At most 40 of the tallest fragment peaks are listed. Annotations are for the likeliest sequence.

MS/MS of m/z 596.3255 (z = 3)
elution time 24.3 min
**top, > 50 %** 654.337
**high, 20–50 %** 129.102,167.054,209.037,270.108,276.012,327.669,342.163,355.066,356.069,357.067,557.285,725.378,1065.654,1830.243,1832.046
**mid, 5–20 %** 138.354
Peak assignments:
557.285 → y5
654.337 → y6 +P
327.669 → y6++
725.378 → y7 +A
270.108 → internal-PGD
Leading candidate: RPKPSKPGDVAPPMPGR
Reliability: low, 60%
Competing matches: anything else (low, 40%)

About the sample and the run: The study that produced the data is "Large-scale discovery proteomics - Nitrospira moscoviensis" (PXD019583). The sample derives from Nitrospira moscoviensis. The sample: run type: fraction series; strain: M-1; genome: NZ_CP011801.1; material: cells; medium: NOB mineral salts medium with nitrite; setting: membrane bioreactor, steady state; extract: soluble protein fraction, high pH reversed-phase fractionated; fraction: high pH fraction 6. The peptides result from digestion with trypsin. The instrument used was Q Exactive.